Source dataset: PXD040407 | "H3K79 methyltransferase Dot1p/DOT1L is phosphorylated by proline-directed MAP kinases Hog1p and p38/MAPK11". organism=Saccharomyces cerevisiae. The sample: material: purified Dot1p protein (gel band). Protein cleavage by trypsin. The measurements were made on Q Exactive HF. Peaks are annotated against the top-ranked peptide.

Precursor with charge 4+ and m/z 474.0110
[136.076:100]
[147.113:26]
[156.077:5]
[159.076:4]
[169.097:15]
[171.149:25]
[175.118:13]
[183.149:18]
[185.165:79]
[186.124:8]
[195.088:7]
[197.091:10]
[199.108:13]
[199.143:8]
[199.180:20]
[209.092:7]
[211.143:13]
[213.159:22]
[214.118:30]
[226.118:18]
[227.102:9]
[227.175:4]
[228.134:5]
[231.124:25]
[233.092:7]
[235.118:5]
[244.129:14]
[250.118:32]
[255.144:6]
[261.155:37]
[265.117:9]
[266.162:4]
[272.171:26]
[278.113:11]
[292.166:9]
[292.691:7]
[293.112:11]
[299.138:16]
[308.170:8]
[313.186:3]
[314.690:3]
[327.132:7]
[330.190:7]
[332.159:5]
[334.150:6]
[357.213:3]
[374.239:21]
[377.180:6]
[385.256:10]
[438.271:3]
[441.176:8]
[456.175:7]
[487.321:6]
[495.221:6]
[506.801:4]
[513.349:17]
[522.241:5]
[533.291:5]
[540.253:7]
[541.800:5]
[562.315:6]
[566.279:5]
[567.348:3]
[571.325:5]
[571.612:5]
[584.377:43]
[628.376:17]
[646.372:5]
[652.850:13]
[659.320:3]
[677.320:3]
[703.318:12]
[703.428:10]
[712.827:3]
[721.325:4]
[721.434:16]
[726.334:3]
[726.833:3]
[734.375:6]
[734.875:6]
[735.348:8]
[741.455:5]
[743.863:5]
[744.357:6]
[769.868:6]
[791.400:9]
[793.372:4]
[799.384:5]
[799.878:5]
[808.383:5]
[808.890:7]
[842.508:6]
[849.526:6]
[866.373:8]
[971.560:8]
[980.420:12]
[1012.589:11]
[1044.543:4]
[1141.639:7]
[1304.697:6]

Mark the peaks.
Imm-Y (136.076), y1 (147.113), a2 (185.165), b2 (213.159), y2-NH3 (244.129), y2 (261.155), y5(2+) (292.691), internal VVN (313.186), y3-NH3 (357.213), y3 (374.239), internal VNY (377.180), internal PIIN (438.271), internal NYY (441.176), internal YYE (456.175), y4 (487.321), y8(2+) (506.801), y9-H2O(2+) (562.315), y5-NH3 (567.348), y9(2+) (571.325), y5 (584.377), y10(2+) (652.850), y6 (721.434), y11(2+) (734.375), y11(2+) M+1 (734.875), y12(2+) (791.400), y7 (849.526), y8 (1012.589), y9 (1141.639), y10 (1304.697)

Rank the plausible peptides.
LVVNYYEYKHPIINK
Est. probability: 0.99
Also possible: none found

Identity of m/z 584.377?
The peak at m/z 584.377 is the ion y5, which here means the last 5 residues (PIINK), charge 1+.

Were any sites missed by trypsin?
The chain stayed uncut after K9, which makes 1.